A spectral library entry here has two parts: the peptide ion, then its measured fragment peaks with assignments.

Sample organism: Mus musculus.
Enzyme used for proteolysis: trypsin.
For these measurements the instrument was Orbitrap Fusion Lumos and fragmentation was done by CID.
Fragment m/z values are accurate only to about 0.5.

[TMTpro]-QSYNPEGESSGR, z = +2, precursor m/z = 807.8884
323.4 33
376.2 43
405.2 57 a1
406.1 210 y4
433.3 243 b1
447.2 22
447.9 20
451.2 135
503.2 43 b2-NH3
520.1 118 b2
522.3 212
523.3 19
535.2 23 y5
575.1 35
578.3 52
583.9 29
592.3 480 y6
637.2 95
646.9 41
650.4 43
651.4 30
655.3 37 a3
661.2 21
665.3 37 b3-H2O
683.3 130 b3
684.2 22 b3 isotope
701.2 21
707.3 39
709.6 25
721.4 19
743.3 47
746.4 26
748.7 34
754.2 28
758.6 28
765.4 215
769.3 66 a4
772.2 46
774.8 26
775.8 21
776.5 87
777.9 46
779.3 22 b4-H2O
783.3 29
783.9 26
784.6 24
785.7 22
786.9 148
788.4 38
789.3 98
790.2 237
793.1 48
796.2 56
797.3 520 b4
799.1 999 prec-H2O++
818.3 407 y8
819.3 40 y8 isotope
827.4 29
861.5 20
882.9 20
886.5 36
915.2 56
932.5 138 y9
995.4 43
1021.2 23
1023.5 461 b6
1024.6 34 b6 isotope
1080.5 37 b7
1095.5 136 y10
1096.7 19
1130.8 38
1131.6 44
1132.6 36
1163.4 28
1164.4 55 y11-H2O
1168.4 44
1182.4 450 y11
1183.3 72 y11 isotope
1209.7 293 b8
1292.4 32
1293.5 21
1296.6 87 b9
1310.5 30
1365.8 27
1382.6 101
1383.7 60
1385.6 37
1436.7 61
1437.6 45
1438.9 22
1439.7 60
1441.0 30
1453.8 547
1454.7 810
1455.6 334
1456.6 341
1457.6 374
1458.8 123
1460.6 33
1483.7 30
How sure: 0.99

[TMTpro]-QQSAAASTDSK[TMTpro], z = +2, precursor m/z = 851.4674
305.2 87
322.1 44
433.3 136 b1
451.1 54 y1
538.4 308 y2
547.2 93
561.2 97 b2
619.1 51
646.5 84
648.3 46 b3
652.3 71
653.2 43
655.1 51
663.1 52
664.6 55
675.3 396
676.4 48
688.8 50
691.2 190
699.4 45
701.5 53 b4-H2O
719.5 215 b4
733.7 66
737.6 57
738.3 45
739.6 97
746.1 64
751.5 113
753.6 104
754.8 168
763.3 47
768.0 54
769.5 65
774.0 63
776.5 49
777.5 45
781.3 71
782.8 78
785.6 56
787.4 153
788.6 50
790.0 85
790.6 133 b5
791.6 111
792.6 151
799.0 137
801.5 69
807.3 42
808.1 142
810.4 64
812.3 58
815.3 87
817.2 77
819.6 253
821.3 152
822.1 48
823.4 207 y5-H2O
824.1 49
828.3 100
829.6 67
831.1 87
831.7 94
832.4 55
833.4 999 a6
834.5 250
835.5 122
836.4 115
837.1 90
840.0 41
841.3 171 y5
842.1 258
842.9 361 prec-H2O++
844.1 94
861.4 106 b6
890.6 100
912.5 154 y6
948.5 92 b7
959.3 42
965.8 117
976.7 52
983.4 108 y7
997.1 53
1038.0 52
1077.3 49
1083.2 51
1141.6 151 y9
1164.4 216
1165.2 135
1269.7 123 y10
1397.8 46
1472.9 105
1526.7 48
1541.1 55
1541.9 90
1542.8 44
1543.9 153
1544.9 246
1545.7 64
1546.8 220
1548.0 204
How sure: 0.99

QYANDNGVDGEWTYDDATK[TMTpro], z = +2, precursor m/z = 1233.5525
451.2 367 y1
509.1 71
552.3 275 y2
553.1 75
574.2 138 b5-H2O
575.0 146
623.4 557 y3
652.1 77
729.1 105
738.3 448 y4
739.5 201 y4 isotope
746.3 516 b7-NH3
747.3 226 b7-NH3 isotope
783.3 134
784.2 77
800.0 133
801.0 97
827.9 151
828.6 87
836.5 74 y5-NH3
845.3 290 b8-NH3
846.4 108 b8-NH3 isotope
853.5 790 y5
854.6 450 y5 isotope
872.6 103
943.4 171
960.0 331
961.3 90
977.4 232 b9
978.4 108 b9 isotope
1015.6 81
1016.5 772 y6
1017.6 487 y6 isotope
1035.0 94
1052.8 167
1079.7 223
1088.2 323 y17++
1089.1 77
1111.6 119
1117.5 908 y7
1118.5 714 y7 isotope
1146.2 179
1147.2 75
1160.6 133
1163.4 145 b11
1185.6 71
1198.4 93
1207.0 144
1207.8 300
1216.3 809
1217.0 94
1224.9 229
1282.5 74
1286.4 108
1302.6 105
1303.6 739 y8
1304.6 987
1305.2 111
1315.4 153
1320.6 94
1331.5 89 b12-H2O
1332.4 102 b12-NH3
1333.6 225
1350.4 112
1415.8 123
1416.8 90
1417.8 80
1432.8 182 y9
1433.7 165 y9 isotope
1434.7 112
1437.1 70
1472.8 131
1489.7 999 y10
1490.8 830 y10 isotope
1491.5 73
1561.9 77
1570.9 79
1578.6 123
1579.7 199
1586.7 72 y11-H2O
1587.8 165
1596.8 79
1604.8 678 y11
1605.8 883
1606.7 206
1613.9 82
1614.9 78
1711.6 109 b15-NH3
1729.6 164
1731.1 108
1760.7 180 y13
1762.1 157
1826.7 70 b16-NH3
1843.5 124
1874.6 115
1875.5 441
1897.4 73
1972.4 72
1981.6 70
1998.2 130
How sure: 0.99

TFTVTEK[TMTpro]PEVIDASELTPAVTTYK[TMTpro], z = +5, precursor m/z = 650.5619
307.6 90
358.0 61
408.7 42
431.4 46
450.5 87
451.3 552 y1
452.2 144 y1 isotope
473.7 48
479.7 47
511.6 94
523.0 46
524.7 46
533.3 89
538.2 94
539.3 45
542.7 666 y7++
547.6 556
550.1 50 b5
553.2 105
555.4 63
556.5 999 b7++
574.6 47
575.6 46
579.5 77
584.4 60
592.7 272
593.5 199
595.1 43
602.2 62
608.3 70
609.0 42
614.3 341 y2
615.5 88 y2 isotope
618.8 75
629.8 72
631.4 172
632.0 71
632.9 66
634.4 102
635.1 61
636.5 189
639.9 742
641.8 144
644.5 56
655.1 44
662.2 56
668.8 63
683.5 61
684.4 47
687.0 48
689.3 248
692.0 138
693.4 53
694.3 42
695.4 112
696.2 244
700.5 126
701.7 344
702.8 44
707.2 42
708.0 142
712.7 79
713.6 156
714.4 62
715.4 78 y3
716.4 59
717.1 78
719.2 217 b10++
723.0 538
739.9 42
744.5 44
746.9 72
748.7 71
754.4 124
757.8 146
766.5 45
775.7 45
779.1 76
811.8 62
813.5 72
816.5 58 y4
823.3 56
829.5 52
833.5 161
835.6 57
836.3 67
840.3 52
841.6 64
845.6 112
864.1 49
867.4 205
868.2 101
869.1 66
873.5 264
903.2 73
912.4 55
976.5 190 b15++
977.6 133
1033.5 50
1083.7 69
How sure: 0.99